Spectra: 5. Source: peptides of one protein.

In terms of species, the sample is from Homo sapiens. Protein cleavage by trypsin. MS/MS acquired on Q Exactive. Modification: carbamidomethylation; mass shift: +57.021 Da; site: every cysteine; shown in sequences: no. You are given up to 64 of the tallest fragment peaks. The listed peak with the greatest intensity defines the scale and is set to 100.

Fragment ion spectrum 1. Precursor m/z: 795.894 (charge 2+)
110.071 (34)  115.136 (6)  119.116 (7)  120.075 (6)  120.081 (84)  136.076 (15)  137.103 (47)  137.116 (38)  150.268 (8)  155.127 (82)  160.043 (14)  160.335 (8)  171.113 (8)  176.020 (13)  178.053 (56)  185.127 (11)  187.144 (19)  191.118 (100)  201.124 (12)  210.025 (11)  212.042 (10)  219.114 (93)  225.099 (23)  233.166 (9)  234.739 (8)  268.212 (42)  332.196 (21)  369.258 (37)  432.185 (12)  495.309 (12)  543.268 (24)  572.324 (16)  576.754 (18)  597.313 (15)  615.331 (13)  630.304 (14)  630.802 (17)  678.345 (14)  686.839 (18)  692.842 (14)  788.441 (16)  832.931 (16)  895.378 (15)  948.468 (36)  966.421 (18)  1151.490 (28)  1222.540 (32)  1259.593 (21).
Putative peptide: AFLSSHCYNAATIK[+8.0142], probability 99%
Explained peaks:
155.127 → y1 +K[+8.0142]
268.212 → y2 +I
369.258 → y3 +T
788.441 → y7
948.468 → y8 +C
543.268 → y9++ +H
1259.593 → y11 +SS
630.304 → y11++
686.839 → y12++ +L
219.114 → b2 +AF
332.196 → b3 +L
966.421 → b8
1151.490 → b10 +NA
1222.540 → b11 +A
137.116 → y1-H2O
191.118 → a2
201.124 → int(LS)
225.099 → int(SH)
110.071 → immonium H
120.081 → immonium F
136.076 → immonium Y
630.802 → y11++ iso1

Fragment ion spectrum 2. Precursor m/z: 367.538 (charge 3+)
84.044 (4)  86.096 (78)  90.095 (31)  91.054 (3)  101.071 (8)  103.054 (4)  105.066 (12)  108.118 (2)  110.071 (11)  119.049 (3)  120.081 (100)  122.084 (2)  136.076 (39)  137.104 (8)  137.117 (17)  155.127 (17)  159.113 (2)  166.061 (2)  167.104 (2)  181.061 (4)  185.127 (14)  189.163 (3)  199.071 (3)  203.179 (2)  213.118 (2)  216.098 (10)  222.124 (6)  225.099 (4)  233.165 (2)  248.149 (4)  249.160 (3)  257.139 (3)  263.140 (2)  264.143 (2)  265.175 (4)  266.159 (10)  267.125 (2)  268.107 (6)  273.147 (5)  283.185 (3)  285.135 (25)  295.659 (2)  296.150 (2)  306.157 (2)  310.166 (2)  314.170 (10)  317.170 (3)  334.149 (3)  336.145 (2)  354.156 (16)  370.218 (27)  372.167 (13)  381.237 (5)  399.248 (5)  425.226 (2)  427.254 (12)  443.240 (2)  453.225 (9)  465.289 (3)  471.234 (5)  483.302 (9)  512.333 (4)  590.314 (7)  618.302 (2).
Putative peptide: FHSVFLSQK[+8.0142], probability 99%
Explained peaks:
155.127 → y1 +K[+8.0142]
283.185 → y2 +Q
370.218 → y3 +S
483.302 → y4 +L
285.135 → b2 +FH
372.167 → b3 +S
471.234 → b4 +V
618.302 → b5 +F
137.117 → y1-H2O
265.175 → y2-H2O
266.159 → y2-NH3
465.289 → y4-H2O
267.125 → b2-H2O
354.156 → b3-H2O
453.225 → b4-H2O
257.139 → a2
443.240 → a4
216.098 → int(SQ)
225.099 → int(HS)
84.044 → immonium Q-NH3
86.096 → immonium L/I
101.071 → immonium Q
110.071 → immonium H
120.081 → immonium F

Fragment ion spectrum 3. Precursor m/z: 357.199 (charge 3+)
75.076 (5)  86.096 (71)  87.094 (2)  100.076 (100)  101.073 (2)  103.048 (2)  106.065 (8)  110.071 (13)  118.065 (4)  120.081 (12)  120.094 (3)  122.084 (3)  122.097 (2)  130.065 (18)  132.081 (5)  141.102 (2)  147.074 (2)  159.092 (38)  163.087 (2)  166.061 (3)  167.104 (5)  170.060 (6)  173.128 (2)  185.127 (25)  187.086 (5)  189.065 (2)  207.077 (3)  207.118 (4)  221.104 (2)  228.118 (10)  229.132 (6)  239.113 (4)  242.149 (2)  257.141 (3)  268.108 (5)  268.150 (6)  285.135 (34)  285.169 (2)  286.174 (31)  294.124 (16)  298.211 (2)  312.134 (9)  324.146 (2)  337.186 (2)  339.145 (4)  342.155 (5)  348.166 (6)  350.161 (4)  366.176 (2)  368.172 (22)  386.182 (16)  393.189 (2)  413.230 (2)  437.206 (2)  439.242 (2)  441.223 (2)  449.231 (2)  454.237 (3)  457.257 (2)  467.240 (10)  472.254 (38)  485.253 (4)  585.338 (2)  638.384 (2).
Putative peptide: FHTVLWTR[+10.0083], probability 99%
Explained peaks:
185.127 → y1 +R[+10.0083]
286.174 → y2 +T
472.254 → y3 +W
585.338 → y4 +L
285.135 → b2 +FH
386.182 → b3 +T
485.253 → b4 +V
228.118 → y3-NH3++
368.172 → b3-H2O
467.240 → b4-H2O
257.141 → a2
457.257 → a4
221.104 → int(HT-H2O)
239.113 → int(HT)
86.096 → immonium L/I
110.071 → immonium H
120.081 → immonium F
159.092 → immonium W

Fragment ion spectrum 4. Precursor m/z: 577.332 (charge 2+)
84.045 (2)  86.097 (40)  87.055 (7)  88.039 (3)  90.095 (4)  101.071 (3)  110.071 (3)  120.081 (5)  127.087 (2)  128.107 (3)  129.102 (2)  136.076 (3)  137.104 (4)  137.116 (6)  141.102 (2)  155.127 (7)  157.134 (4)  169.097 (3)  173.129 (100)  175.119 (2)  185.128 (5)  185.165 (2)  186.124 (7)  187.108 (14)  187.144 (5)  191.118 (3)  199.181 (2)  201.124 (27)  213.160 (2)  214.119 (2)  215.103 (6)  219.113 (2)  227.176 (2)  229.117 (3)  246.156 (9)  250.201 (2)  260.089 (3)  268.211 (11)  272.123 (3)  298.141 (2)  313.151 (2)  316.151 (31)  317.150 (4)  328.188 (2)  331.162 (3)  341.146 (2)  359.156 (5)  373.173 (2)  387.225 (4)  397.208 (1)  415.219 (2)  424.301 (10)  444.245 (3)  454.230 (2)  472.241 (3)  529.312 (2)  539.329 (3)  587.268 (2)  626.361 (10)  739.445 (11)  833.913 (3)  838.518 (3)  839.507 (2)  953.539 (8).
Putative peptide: SLDVLSDGVLK[+8.0142], probability 99%
Explained peaks:
155.127 → y1 +K[+8.0142]
268.211 → y2 +L
424.301 → y4 +GV
539.329 → y5 +D
626.361 → y6 +S
739.445 → y7 +L
838.518 → y8 +V
953.539 → y9 +D
201.124 → b2 +SL
316.151 → b3 +D
415.219 → b4 +V
137.116 → y1-H2O
250.201 → y2-H2O
298.141 → b3-H2O
397.208 → b4-H2O
173.129 → a2
387.225 → a4
185.165 → int(VL-CO)
187.108 → int(DV-CO)
213.160 → int(VL)
215.103 → int(DV)
229.117 → int(LD)
260.089 → int(SDG)
272.123 → int(DGV)
328.188 → int(LDV)
359.156 → int(SDGV)
373.173 → int(LSDG)
86.097 → immonium L/I
88.039 → immonium D

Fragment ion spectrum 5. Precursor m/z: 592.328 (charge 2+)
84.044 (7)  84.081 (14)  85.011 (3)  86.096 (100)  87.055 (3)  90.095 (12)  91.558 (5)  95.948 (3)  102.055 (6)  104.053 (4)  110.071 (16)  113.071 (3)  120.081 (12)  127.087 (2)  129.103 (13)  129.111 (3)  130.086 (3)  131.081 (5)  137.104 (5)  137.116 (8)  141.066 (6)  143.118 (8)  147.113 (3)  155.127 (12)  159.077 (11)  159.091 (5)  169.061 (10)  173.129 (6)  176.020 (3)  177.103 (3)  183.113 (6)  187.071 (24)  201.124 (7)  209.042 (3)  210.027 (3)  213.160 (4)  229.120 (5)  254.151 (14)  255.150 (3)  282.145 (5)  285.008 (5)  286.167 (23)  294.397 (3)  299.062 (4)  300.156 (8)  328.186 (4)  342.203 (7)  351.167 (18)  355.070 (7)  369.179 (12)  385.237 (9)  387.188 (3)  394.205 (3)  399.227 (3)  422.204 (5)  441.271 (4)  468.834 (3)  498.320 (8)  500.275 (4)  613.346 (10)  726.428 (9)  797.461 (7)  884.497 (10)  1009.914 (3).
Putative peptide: EGLSALDLVMK[+8.0142], probability 99%
Explained peaks:
155.127 → y1 +K[+8.0142]
286.167 → y2 +M
385.237 → y3 +V
498.320 → y4 +L
613.346 → y5 +D
726.428 → y6 +L
797.461 → y7 +A
884.497 → y8 +S
187.071 → b2 +EG
300.156 → b3 +L
387.188 → b4 +S
137.116 → y1-H2O
169.061 → b2-H2O
282.145 → b3-H2O
369.179 → b4-H2O
102.055 → a1
159.077 → a2
173.129 → int(LS-CO)
183.113 → int(LS-H2O)
201.124 → int(LS)
213.160 → int(LV)
229.120 → int(LD)
328.186 → int(DLV)
342.203 → int(LDL)
441.271 → int(LDLV)
84.044 → immonium E-H2O
86.096 → immonium L/I
104.053 → immonium M

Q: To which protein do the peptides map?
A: Inhibitor of Bruton tyrosine kinase (IBTK, Q9P2D0).

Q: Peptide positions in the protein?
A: AFLSSHCYNAATIK (35-48), EGLSALDLVMK (118-128), FHSVFLSQK (187-195), FHTVLWTR (294-301), SLDVLSDGVLK (911-921).

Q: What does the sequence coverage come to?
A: 53/1353 residues (4%).